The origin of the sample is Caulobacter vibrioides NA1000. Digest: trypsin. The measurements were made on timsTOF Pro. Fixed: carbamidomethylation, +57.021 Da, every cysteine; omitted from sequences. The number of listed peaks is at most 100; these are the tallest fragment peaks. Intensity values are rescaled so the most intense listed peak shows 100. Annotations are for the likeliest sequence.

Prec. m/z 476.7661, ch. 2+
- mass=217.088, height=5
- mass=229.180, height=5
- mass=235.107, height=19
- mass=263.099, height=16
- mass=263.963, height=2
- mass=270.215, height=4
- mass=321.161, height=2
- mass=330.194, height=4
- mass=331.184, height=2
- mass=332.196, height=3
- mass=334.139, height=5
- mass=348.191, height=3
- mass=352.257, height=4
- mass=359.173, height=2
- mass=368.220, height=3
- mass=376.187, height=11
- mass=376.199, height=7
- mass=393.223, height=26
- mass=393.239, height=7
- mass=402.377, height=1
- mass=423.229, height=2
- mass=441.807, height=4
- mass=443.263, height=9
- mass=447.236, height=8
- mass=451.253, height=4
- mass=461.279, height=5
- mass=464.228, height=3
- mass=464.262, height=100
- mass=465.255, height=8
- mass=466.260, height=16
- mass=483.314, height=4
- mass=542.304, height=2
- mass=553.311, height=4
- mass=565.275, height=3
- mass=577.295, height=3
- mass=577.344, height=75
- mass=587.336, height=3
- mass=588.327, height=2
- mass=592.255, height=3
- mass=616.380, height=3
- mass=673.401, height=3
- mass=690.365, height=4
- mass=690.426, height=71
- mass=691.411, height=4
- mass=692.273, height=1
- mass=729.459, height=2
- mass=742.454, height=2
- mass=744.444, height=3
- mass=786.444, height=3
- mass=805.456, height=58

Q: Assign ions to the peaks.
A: y3 393.223, y4 464.262, y5 577.344, y6 690.426, y7 805.456, b2 263.099, b3 376.187, y3-NH3 376.199, y4-NH3 447.236, y6-NH3 673.401, b5-H2O 542.304, a2 235.107, a3 348.191, LAF internal 332.196

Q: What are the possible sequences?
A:
1) FDLLAFAR [confident]

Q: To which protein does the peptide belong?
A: Inositol ABC transport system, permease protein IatP (iatP, A0A0H3C5V7), residues 17 to 24.

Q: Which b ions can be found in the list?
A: b2 and b3.

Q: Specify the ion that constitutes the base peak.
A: The peak at m/z 464.262 belongs to y4, i.e. the last 4 residues (AFAR), charge 1+.